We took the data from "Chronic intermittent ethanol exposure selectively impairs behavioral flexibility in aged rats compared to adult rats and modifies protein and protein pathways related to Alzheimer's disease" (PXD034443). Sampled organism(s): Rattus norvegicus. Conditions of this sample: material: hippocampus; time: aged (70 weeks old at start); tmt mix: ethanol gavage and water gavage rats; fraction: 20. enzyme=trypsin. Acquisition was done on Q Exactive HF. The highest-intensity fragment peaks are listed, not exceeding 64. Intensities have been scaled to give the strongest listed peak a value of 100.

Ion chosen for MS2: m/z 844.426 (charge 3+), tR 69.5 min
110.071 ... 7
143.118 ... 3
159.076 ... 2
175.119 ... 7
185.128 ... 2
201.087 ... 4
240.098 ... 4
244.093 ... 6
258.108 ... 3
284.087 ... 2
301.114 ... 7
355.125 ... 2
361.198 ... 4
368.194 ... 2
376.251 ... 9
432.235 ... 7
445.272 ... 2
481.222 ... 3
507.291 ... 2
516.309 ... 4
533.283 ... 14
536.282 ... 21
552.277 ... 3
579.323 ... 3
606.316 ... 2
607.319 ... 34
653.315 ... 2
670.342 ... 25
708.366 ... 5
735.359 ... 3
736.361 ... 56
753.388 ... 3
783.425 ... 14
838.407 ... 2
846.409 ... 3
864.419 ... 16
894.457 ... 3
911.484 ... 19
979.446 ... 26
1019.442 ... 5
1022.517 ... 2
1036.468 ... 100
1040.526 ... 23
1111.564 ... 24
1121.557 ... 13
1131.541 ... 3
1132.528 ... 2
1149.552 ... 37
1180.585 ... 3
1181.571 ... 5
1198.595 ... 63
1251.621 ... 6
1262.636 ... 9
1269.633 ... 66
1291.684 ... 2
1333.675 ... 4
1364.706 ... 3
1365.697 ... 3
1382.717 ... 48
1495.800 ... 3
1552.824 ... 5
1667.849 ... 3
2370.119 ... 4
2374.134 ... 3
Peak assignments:
  175.12 y1
  361.20 y2
  432.24 y3
  533.28 y4
  670.34 y5
  783.43 y6
  911.48 y7
  1040.53 y8
  1111.56 y9
  1198.60 y10
  1269.63 y11
  1382.72 y12
  1495.80 y13
  1552.82 y14
  1667.85 y15
  376.25 b1
  536.28 b2
  607.32 b3
  736.36 b4
  864.42 b5
  979.45 b6
  1036.47 b7
  1149.55 b8
  1262.64 b9
  1333.68 b10
  653.32 y5-NH3
  894.46 y7-NH3
  1022.52 y8-H2O
  1180.59 y10-H2O
  1181.57 y10-NH3
  1251.62 y11-H2O
  1364.71 y12-H2O
  1365.70 y12-NH3
  846.41 b5-H2O
  1019.44 b7-NH3
  1131.54 b8-H2O
  1132.53 b8-NH3
  579.32 a3
  708.37 a4
  1121.56 a8
  159.08 int. AS
  185.13 int. LA
  201.09 int. AE
  240.10 int. EQ-H2O
  244.09 int. QD
  258.11 int. EQ
  301.11 int. QDG
  110.07 H immonium
Top hit: [+304.2071]-AC[+57.0215]AEQDGILASAEQLHTAWR (99%)
Modifications: a TMTpro tag on the N-terminus and carbamidomethylation on C2; Elemental formula: C102[13C]7H172N30[15N]2O35S; Calculated mass: 2530.2559 Da; Explained intensity: 94%; Protein match: Hyaluronan and proteoglycan link protein 4 (Hapln4, A0ABK0LGA2); Residues: 294-313; Organism: Rattus norvegicus; Precursor neutral mass: 2530.256 Da; Order not shown by the fragments: none